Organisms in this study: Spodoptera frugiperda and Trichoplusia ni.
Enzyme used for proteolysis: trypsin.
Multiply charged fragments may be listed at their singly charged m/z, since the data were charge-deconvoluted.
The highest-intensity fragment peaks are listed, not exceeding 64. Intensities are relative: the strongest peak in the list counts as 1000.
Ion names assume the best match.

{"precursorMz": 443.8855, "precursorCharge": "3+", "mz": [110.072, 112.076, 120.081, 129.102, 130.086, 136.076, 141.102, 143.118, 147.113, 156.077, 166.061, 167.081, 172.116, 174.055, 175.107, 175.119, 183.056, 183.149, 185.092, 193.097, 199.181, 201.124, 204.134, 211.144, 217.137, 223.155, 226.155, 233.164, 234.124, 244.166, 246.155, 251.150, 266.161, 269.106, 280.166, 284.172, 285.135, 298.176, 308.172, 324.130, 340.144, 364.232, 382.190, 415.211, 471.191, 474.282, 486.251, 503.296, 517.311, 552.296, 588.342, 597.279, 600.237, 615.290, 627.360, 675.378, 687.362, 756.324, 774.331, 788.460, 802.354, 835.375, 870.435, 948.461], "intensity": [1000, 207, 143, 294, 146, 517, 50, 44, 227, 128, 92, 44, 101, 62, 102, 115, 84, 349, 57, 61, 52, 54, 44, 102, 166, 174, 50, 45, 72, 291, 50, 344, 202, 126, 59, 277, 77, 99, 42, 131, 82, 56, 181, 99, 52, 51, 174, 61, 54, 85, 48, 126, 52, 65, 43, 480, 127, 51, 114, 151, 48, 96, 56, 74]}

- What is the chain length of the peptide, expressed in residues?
  11 residues long.

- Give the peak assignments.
  - y1, 147.113
- y2, 284.172
- y3, 415.211
- y4, 486.251
- y5, 615.290
- y7, 835.375
- y8, 948.461
- b3, 382.190
- b5, 552.296
- y1-18, 129.102
- y1-17, 130.086
- y2-18, 266.161
- y5-18, 597.279
- a2, 217.137
- internal-HLG, 308.172
- internal-AMH, 340.144
- internal-LHL, 364.232
- imm(H), 110.072
- imm(Y), 136.076

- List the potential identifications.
  MLHLGYEAMHK
Posterior probability: 0.99
Lower-ranked matches: none close